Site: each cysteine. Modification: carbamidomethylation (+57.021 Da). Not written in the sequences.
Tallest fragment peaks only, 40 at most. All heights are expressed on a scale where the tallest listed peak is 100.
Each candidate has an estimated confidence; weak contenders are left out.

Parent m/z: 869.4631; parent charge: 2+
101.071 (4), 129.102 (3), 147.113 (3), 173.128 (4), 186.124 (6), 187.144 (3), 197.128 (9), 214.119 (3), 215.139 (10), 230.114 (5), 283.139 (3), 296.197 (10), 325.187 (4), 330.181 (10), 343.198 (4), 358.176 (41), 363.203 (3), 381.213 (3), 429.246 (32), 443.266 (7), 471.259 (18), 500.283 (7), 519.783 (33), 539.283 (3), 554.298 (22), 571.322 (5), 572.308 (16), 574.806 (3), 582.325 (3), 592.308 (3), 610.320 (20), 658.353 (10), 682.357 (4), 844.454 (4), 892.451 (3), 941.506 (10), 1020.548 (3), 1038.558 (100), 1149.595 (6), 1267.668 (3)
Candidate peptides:
- [Carbamyl]-QSVLTQPPSVSAAPGQK, 0.99
Modified residues: carbamylation on the N-terminus
Elemental formula: C74H124N22O26
Monoisotopic mass: 1736.9057 Da
Error: +3.4 ppm
Bond coverage: 11 of 16
Source protein: Immunoglobulin lambda variable 1-51 (IGLV1-51, P01701)
Protein positions: 20-36
Protein's organism: Homo sapiens
Neutral mass: 1736.912 Da
Annotation: 101.07 -> Imm-Q, 129.10 -> y1-H2O, 147.11 -> y1, 187.14 -> int LT-CO, 197.13 -> int LT-H2O, 215.14 -> int LT, 230.11 -> int TQ, 283.14 -> int PGQ, 325.19 -> int LTQ-H2O, 330.18 -> a3, 343.20 -> int LTQ, 358.18 -> b3, 381.21 -> int PPSV, 429.25 -> y4, 471.26 -> b4, 500.28 -> y5, 519.78 -> y11++, 539.28 -> int PPSVSA, 554.30 -> b5-H2O, 571.32 -> y6, 572.31 -> b5, 574.81 -> y12-H2O++, 658.35 -> y7, 682.36 -> b6-H2O, 844.45 -> y9, 941.51 -> y10, 1020.55 -> y11-H2O, 1038.56 -> y11, 1149.60 -> b11-H2O, 1267.67 -> y13

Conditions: The sample was taken from Homo sapiens. Peptides were fragmented with HCD.